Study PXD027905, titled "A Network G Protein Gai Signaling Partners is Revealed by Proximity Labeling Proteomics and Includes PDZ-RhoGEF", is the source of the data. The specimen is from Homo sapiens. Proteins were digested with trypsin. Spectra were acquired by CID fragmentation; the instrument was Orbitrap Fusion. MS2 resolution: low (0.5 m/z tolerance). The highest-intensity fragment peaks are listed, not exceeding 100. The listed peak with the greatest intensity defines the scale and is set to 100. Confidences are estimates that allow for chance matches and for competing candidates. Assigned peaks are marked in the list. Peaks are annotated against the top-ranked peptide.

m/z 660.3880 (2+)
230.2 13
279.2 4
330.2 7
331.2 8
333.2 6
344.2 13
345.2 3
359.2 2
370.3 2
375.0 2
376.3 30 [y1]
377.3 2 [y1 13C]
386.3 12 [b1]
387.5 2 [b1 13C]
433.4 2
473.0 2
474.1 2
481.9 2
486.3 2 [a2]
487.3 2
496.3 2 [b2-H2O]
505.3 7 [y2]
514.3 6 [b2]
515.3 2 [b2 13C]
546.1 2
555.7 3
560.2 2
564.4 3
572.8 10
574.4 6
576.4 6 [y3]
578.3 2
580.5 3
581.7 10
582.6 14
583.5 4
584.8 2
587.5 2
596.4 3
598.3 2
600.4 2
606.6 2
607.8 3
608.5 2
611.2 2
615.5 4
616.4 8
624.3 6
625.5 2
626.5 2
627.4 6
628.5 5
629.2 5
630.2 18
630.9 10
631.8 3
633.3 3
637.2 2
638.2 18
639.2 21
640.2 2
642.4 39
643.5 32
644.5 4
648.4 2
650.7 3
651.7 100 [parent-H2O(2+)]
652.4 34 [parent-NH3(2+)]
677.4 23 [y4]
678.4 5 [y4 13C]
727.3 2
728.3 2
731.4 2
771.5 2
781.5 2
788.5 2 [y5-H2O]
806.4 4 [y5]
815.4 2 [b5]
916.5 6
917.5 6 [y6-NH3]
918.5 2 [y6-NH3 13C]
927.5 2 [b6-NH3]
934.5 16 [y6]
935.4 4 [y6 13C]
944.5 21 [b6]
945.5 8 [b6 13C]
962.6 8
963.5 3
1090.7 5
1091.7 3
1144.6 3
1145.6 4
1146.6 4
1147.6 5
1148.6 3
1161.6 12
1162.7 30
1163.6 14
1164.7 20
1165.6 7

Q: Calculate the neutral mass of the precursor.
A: 1318.761 Da = 2 × (m/z − 1.00728).

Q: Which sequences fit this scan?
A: [TMT6plex]-RQETAEK[TMT6plex] - secure, 99%

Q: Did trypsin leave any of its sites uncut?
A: 1, namely after R1.

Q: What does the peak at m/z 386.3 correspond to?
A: m/z 386.3 corresponds to b1, i.e. the first residue (R), charge 1+.

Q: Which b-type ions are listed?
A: b1, b2, b5 and b6.

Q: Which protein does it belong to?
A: Spectrin beta chain, non-erythrocytic 2 (SPTBN2, O15020), residues 1995 to 2001.